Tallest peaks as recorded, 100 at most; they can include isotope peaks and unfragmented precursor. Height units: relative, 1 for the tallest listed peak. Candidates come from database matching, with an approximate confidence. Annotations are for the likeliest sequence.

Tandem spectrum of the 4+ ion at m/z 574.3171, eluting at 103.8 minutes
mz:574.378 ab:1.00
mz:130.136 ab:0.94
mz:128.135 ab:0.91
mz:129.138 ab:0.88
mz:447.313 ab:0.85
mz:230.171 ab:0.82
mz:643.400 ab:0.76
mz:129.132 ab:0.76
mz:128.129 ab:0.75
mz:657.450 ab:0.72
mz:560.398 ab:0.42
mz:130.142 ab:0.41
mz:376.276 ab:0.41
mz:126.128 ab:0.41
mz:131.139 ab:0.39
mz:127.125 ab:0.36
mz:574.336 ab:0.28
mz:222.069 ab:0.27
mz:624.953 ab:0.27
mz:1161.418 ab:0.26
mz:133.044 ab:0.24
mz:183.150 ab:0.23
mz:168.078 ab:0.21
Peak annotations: 376.276 is y1+ +K[TMT6plex]; 447.313 is y2+ +A; 560.398 is y3+ +L; 657.450 is y4+ +P; 643.400 is b4+; 133.044 is immonium C(cam); 230.171 is whole tag; 126.128 is reporter ion; 127.125 is reporter ion; 128.129 is reporter ion; 128.135 is reporter ion; 129.132 is reporter ion; 129.138 is reporter ion; 130.136 is reporter ion; 130.142 is reporter ion; 131.139 is reporter ion
Putative peptide: [TMT6plex]-IVSNASC[Carbamidomethyl]TTNC[Carbamidomethyl]LSPLAK[TMT6plex]
ID confidence: probable
Modified residues: a TMT 6/10/11-plex tag on the N-terminus, carbamidomethylation on C7, carbamidomethylation on C11 and a TMT 6/10/11-plex tag on K17 | Calculated mass: 2293.2176 Da | Precursor error: +9.5 ppm | Bond coverage: 5 of 16 | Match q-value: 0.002 | From protein: Glyceraldehyde-3-phosphate dehydrogenase (Gapdhrt, S4R1W1) | Position in protein: 144-160 | Species: Mus musculus

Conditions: Origin (species): Mus musculus. Sample conditions: method: TMT labelled, phosphopeptide enrichment, LC-MS/MS. Protease used: trypsin. Fragmented using HCD.